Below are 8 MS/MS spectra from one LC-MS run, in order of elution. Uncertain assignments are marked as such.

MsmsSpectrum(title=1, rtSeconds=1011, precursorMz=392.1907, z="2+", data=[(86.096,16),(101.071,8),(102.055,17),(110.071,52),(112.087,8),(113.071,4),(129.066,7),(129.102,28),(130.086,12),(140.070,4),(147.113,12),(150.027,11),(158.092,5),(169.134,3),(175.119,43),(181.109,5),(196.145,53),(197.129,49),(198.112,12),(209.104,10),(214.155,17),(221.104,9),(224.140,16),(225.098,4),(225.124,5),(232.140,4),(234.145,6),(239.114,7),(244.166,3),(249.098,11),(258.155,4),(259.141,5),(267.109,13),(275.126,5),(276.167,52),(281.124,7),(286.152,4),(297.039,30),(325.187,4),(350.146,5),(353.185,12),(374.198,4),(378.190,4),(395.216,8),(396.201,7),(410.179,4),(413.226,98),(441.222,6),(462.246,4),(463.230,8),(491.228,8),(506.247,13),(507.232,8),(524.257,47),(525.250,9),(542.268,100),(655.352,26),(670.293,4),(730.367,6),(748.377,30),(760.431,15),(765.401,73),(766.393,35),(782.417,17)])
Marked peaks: -
Candidates, best first: unidentified

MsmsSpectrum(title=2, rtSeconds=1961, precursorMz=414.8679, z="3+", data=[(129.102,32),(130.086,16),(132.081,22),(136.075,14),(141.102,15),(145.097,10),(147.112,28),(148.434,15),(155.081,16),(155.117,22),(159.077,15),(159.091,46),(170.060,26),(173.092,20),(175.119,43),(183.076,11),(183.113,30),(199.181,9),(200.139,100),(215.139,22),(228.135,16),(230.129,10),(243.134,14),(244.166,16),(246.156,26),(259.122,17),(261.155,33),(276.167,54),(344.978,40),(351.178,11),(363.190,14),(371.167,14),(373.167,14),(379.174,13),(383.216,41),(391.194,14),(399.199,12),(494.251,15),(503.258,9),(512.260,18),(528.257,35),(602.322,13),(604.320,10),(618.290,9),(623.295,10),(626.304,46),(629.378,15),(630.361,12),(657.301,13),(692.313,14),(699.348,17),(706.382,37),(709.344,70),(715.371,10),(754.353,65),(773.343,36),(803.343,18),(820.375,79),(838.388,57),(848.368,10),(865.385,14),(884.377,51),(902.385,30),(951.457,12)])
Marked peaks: -
Candidates, best first: no reliable match

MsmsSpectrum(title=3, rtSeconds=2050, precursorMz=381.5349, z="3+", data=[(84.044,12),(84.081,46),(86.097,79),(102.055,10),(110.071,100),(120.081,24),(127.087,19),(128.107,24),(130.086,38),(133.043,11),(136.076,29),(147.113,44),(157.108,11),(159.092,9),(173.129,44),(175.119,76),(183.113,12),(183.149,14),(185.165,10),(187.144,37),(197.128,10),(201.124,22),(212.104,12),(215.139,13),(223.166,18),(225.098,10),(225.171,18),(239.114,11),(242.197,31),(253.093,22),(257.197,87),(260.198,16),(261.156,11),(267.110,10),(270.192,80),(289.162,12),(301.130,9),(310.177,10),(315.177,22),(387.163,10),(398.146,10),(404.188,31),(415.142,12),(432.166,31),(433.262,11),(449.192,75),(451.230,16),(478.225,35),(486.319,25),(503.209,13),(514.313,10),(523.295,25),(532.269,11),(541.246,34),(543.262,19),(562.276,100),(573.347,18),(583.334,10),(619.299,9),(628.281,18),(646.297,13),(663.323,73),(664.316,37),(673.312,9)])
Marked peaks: -
Candidates, best first: no peptide assigned

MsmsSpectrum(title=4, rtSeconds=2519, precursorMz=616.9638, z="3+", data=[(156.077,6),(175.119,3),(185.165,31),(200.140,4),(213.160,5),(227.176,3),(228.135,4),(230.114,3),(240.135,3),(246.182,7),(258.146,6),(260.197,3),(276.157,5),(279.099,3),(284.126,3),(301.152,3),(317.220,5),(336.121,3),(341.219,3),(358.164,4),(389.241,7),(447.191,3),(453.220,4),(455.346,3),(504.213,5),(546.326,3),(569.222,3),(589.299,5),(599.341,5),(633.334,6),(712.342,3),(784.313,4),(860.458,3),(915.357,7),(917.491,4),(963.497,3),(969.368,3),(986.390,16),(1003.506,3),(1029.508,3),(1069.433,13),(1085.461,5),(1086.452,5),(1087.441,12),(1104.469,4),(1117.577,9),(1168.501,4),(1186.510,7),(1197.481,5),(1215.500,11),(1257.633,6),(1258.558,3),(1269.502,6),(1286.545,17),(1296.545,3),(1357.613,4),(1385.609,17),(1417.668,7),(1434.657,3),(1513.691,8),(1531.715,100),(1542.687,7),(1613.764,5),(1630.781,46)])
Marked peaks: -
Candidates, best first: no peptide assigned

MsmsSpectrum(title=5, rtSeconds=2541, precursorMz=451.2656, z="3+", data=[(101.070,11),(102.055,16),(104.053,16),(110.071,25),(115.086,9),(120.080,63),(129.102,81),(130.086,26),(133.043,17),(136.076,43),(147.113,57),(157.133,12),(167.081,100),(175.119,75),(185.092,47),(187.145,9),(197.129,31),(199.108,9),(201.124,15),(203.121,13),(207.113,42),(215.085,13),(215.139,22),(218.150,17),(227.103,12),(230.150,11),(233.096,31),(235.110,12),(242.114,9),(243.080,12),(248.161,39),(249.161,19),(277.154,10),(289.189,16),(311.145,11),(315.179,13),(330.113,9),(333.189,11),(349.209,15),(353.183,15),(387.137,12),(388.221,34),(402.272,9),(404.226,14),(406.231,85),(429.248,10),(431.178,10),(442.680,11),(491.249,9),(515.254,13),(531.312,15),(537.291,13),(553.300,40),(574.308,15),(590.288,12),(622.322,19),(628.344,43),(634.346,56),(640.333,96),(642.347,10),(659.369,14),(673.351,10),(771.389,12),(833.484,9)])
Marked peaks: -
Candidates, best first: unassigned

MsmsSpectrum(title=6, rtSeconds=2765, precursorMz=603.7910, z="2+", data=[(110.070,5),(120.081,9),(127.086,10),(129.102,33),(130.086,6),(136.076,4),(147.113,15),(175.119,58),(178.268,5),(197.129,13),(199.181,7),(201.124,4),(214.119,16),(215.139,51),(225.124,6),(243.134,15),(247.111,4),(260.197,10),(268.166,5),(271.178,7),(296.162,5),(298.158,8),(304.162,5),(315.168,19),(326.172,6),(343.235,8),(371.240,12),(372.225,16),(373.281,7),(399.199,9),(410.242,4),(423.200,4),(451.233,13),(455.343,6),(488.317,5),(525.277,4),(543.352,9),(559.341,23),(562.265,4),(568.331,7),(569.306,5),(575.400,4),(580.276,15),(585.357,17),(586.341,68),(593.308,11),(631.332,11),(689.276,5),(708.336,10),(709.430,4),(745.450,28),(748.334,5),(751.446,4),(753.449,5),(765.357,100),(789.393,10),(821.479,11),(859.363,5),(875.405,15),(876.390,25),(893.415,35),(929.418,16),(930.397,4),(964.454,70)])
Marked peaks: 175.119 (y1 +R), 451.233 (y3 +EF), 580.276 (y4 +E), 708.336 (y5 +Q), 964.454 (y7 +QQ), 243.134 (b2 +LE), 562.265 (y4-18), 225.124 (b2-18), 215.139 (a2), 120.081 (immonium F)
Candidates, best first:
#1 LEQQQEEFR (confidence 75%)

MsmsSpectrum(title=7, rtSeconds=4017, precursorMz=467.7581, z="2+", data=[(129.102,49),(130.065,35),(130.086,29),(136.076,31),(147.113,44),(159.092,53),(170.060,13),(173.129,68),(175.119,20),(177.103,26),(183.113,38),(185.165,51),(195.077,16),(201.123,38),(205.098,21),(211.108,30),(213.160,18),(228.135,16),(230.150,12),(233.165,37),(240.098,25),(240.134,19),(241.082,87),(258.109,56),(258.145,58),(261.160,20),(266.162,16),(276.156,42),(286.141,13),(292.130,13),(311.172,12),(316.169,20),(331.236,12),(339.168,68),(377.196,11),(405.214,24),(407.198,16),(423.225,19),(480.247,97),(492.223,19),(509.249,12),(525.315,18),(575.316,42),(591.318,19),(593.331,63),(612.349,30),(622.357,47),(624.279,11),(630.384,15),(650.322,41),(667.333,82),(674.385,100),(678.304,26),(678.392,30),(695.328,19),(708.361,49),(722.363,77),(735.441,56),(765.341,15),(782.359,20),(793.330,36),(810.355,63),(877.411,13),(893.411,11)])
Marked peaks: 147.113 (y1 +K), 276.156 (y2 +E), 407.198 (y3 +M), 591.318 (y5 +AL), 722.363 (y6 +M), 213.160 (b2 +VI), 129.102 (y1-18), 130.086 (y1-17), 258.145 (y2-18), 185.165 (a2)
Candidates, best first:
#1 VIMALMEK (confidence 85%)
Probably mixed in: HKENWDIGFEK, charge 3, m/z 468.23; its peaks: 266.162 (b2), 423.225 (y3), 480.247 (y4), 509.249 (b4), 593.331 (y5), 695.328 (b5), 708.361 (y6), 810.355 (b6)

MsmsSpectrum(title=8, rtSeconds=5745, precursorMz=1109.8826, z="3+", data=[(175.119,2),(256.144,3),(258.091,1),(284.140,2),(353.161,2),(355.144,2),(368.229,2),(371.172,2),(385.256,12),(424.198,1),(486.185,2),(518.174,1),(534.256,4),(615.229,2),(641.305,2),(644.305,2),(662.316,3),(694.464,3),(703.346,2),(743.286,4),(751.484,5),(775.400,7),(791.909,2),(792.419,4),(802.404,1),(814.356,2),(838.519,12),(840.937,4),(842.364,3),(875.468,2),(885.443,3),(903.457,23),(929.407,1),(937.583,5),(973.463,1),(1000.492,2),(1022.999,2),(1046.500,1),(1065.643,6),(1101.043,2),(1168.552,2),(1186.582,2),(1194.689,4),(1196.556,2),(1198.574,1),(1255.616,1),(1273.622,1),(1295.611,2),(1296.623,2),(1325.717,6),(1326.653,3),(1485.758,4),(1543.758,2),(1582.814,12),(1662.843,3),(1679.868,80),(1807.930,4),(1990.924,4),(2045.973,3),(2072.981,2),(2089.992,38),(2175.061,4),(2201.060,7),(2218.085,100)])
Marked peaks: -
Candidates, best first: unknown

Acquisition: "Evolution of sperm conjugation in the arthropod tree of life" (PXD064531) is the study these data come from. Conditions of this sample: organism: Cuerna striata; material: spermatostyles (pooled from several males); extract: SDS-PAGE gel slice, in-gel tryptic digest; fraction: gel slice 3. Cleavage enzyme: trypsin. Recorded on Orbitrap Fusion Lumos.